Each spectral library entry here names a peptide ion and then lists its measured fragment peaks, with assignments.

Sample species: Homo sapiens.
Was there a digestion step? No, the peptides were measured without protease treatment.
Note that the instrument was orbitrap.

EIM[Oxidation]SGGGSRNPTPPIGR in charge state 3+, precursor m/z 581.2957
  129.103 3
  159.114 1
  171.113 2 "internal-IG"
  175.119 6 "y1"
  187.108 1
  197.128 6
  215.140 17 "a2"
  218.838 2
  225.124 1 "b2-H2O"
  235.073 2 "internal-M[Oxidation]S"
  243.134 3 "b2"
  308.160 3
  372.160 15 "b3-H2O"
  428.244 3
  442.280 5 "y4"
  522.305 3 "y5-NH3"
  539.330 49 "y5"
  605.331 2
  654.843 1
  668.350 2 "y14-NH3++"
  677.357 3
  719.387 1
  737.435 6 "y7"
  741.374 1 "y15-H2O++"
  786.378 2
  797.373 1
  814.384 2
  923.427 2
  987.432 8 "b10-H2O"
  1151.626 8 "y11"
  1208.652 18 "y12"
  1265.672 48 "y13"
  1334.688 14 "y14-H2O"
  1352.703 100 "y14"
  1362.683 7
  1408.702 3
  1435.741 31 "y15-CH4SO"
  1461.839 1
  1462.253 2
  1499.736 35 "y15"
Conf.: very high

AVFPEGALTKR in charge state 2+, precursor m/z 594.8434
  86.097 7 "Imm-L/I"
  120.081 27 "Imm-F"
  129.103 4
  136.076 2
  143.119 8 "a2"
  161.092 2
  171.113 12 "b2"
  175.120 6 "y1"
  185.092 4
  189.086 2
  199.107 2 "internal-PE-CO"
  200.139 2
  201.124 2
  203.102 2
  227.103 3 "internal-PE"
  256.130 3
  273.160 2
  312.155 3
  330.166 2
  355.070 2
  420.035 2
  422.033 2
  489.247 2
  645.406 13 "y6"
  672.382 2
  713.123 2
  758.408 3
  759.424 6
  767.475 7
  774.450 11 "y7"
  788.443 5
  845.464 8
  854.377 4
  858.488 4
  871.500 100 "y8"
  916.501 4
  987.545 4
  1001.449 2
  1018.565 41 "y9"
  1187.676 3
Conf.: very high

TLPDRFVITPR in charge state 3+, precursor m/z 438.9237
  101.072 5
  129.103 24
  157.097 16
  159.077 2
  175.119 3 "y1"
  183.113 2
  187.145 42 "a2"
  215.139 5 "b2"
  228.135 2
  254.151 2
  255.145 3 "y2-NH3"
  272.171 2 "y2"
  285.228 3
  303.179 4
  373.221 2 "y3"
  450.246 14
  486.303 2 "y4"
  551.823 4
  563.329 7
  587.334 4
  615.327 3 "internal-PDRFV"
  650.328 3
  650.346 5
  650.363 6
  650.381 5
  650.399 3
  721.336 1
  721.357 4
  721.378 7
  721.399 10
  721.419 8
  721.440 5
  721.461 2
  732.440 1 "y6"
  859.473 2
  888.544 14 "y7"
  1003.570 5 "y8"
  1056.590 7
  1083.599 4 "y9-NH3"
  1100.613 100 "y9"
Conf.: very high

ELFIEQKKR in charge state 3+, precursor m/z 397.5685
  84.045 6 "Imm-E-H2O"
  86.097 41 "Imm-L/I"
  102.055 5 "a1"
  110.072 3
  120.081 70 "Imm-F"
  129.066 5
  129.103 8
  141.066 4
  167.155 3
  175.119 14 "y1"
  187.108 3
  197.129 35
  209.138 2
  215.139 22 "a2"
  216.761 2
  225.124 4 "b2-H2O"
  233.165 33 "internal-LF-CO"
  237.136 2
  243.134 5 "b2"
  261.161 7 "internal-LF"
  271.182 5
  271.674 5 "y4-NH3++"
  303.177 2
  303.214 6 "y2"
  338.137 3
  361.121 3
  416.261 4
  431.310 9 "y3"
  542.337 2 "y4-NH3"
  559.366 25 "y4"
  653.375 9
  670.399 63 "y5-H2O"
  671.387 3 "y5-NH3"
  688.408 72 "y5"
  738.462 8
  743.376 3
  801.495 94 "y6"
  931.535 3 "y7-NH3"
  948.565 100 "y7"
  1061.644 2 "y8"
Conf.: very high

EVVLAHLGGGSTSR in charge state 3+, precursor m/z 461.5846
  102.055 6 "a1"
  110.072 28 "Imm-H"
  120.081 8
  129.103 7
  136.076 3
  175.120 9 "y1"
  181.109 6 "internal-AH-CO"
  183.113 36
  185.165 9 "internal-VL-CO"
  187.108 4
  192.076 5
  201.124 41 "a2"
  209.104 30 "internal-AH"
  211.108 7 "b2-H2O"
  213.160 5 "internal-VL"
  223.156 7 "internal-HL-CO"
  229.119 9 "b2"
  251.150 11 "internal-HL"
  282.182 4
  310.177 7 "b3-H2O"
  322.188 35 "internal-LAH"
  359.029 28
  393.262 6
  421.257 7 "internal-VLAH"
  429.090 14
  435.271 5 "internal-LAHL"
  534.341 4
  564.275 13 "y6"
  621.295 100 "y7"
  734.382 84 "y8"
  871.439 80 "y9"
  907.441 7
  924.462 4 "y10-H2O"
  942.478 49 "y10"
  1019.517 4
  1055.560 42 "y11"
  1108.541 10
  1150.445 10
  1154.628 26 "y12"
  1168.459 6
Conf.: very high